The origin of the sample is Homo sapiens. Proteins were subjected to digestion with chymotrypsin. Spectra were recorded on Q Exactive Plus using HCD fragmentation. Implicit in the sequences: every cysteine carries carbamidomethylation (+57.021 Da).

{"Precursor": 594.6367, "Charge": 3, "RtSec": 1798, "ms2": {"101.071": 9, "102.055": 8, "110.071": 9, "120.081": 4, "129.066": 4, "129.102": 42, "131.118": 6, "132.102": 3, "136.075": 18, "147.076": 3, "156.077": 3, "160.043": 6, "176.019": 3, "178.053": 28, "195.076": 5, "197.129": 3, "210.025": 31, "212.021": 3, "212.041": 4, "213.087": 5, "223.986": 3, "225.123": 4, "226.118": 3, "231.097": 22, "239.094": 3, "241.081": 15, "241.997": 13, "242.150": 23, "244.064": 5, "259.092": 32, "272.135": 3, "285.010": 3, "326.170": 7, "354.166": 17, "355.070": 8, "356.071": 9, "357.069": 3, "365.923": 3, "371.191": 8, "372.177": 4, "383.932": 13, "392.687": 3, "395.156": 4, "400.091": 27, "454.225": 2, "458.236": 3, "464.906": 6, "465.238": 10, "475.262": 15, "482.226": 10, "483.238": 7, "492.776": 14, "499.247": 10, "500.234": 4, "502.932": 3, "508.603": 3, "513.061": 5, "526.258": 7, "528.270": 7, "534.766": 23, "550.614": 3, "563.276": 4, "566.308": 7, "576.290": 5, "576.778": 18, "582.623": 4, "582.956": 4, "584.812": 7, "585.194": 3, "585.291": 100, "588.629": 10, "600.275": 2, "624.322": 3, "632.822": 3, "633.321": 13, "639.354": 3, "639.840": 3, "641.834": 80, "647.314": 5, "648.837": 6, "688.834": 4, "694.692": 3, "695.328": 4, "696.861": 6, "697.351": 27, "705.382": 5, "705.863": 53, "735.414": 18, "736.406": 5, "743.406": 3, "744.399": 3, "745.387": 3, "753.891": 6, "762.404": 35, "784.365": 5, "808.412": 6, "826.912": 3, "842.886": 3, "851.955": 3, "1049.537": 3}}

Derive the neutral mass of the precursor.
A neutral mass of 1780.888 Da follows from (m/z − 1.00728) × 3.

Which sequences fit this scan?
1. EELQITAGRHGDSVRN	secure, 99%

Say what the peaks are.
Q immonium 101.071, a1 102.055, H immonium 110.071, int AG 129.066, a2 231.097, b2-H2O 241.081, int LQ 242.150, b2 259.092, y2-NH3 272.135, b3-H2O 354.166, int ELQ 371.191, b3 372.177, y7²⁺ 392.687, y4-NH3 458.236, y4 475.262, b4-H2O 482.226, y9²⁺ 499.247, b4 500.234, y14³⁺ 508.603, y10-NH3²⁺ 526.258, y10²⁺ 534.766, y11-H2O²⁺ 576.290, y11-NH3²⁺ 576.778, y11²⁺ 585.291, p-H2O³⁺ 588.629, y12-H2O²⁺ 632.822, y12-NH3²⁺ 633.321, y12²⁺ 641.834, y6 647.314, b13-H2O²⁺ 688.834, y13-H2O²⁺ 696.861, y13²⁺ 705.863, y14-NH3²⁺ 753.891, y14²⁺ 762.404, y7 784.365